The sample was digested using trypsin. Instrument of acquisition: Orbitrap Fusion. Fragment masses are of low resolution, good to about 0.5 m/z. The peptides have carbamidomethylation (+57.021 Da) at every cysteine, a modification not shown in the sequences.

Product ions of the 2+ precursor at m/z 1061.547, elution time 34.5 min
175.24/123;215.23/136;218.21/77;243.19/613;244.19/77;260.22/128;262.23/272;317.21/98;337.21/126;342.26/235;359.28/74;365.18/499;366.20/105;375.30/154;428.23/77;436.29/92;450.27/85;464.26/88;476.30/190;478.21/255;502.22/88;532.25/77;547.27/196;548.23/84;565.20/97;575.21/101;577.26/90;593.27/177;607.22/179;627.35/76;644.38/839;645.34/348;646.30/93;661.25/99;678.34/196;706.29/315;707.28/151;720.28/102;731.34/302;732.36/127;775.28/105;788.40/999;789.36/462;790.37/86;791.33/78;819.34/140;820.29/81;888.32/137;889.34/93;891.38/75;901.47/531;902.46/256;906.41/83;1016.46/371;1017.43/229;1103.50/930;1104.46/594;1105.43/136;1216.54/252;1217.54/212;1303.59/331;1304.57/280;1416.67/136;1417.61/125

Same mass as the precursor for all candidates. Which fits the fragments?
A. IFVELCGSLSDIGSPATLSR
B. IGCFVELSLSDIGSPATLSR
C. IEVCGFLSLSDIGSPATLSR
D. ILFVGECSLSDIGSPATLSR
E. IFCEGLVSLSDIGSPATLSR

Selected: C, IEVCGFLSLSDIGSPATLSR. The b and y ions that match come to 15 for A, 19 for B, 21 for C, 16 for D and 17 for E.

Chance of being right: 99%
Ion assignments:
  215.23 a2
  243.19 b2
  262.23 y2
  342.26 b3
  375.30 y3
  476.30 y4
  502.22 b4
  547.27 y5
  548.23 y5 iso1
  627.35 y6-NH3
  644.38 y6
  645.34 y6 iso1
  678.34 a6
  706.29 b6
  707.28 b6 iso1
  731.34 y7
  732.36 y7 iso1
  788.40 y8
  789.36 y8 iso1
  819.34 b7
  820.29 b7 iso1
  888.32 b8-H2O
  889.34 b8-H2O iso1
  891.38 y17++
  901.47 y9
  902.46 y9 iso1
  906.41 b8
  1016.46 y10
  1017.43 y10 iso1
  1103.50 y11
  1104.46 y11 iso1
  1216.54 y12
  1217.54 y12 iso1
  1303.59 y13
  1304.57 y13 iso1
  1416.67 y14
  1417.61 y14 iso1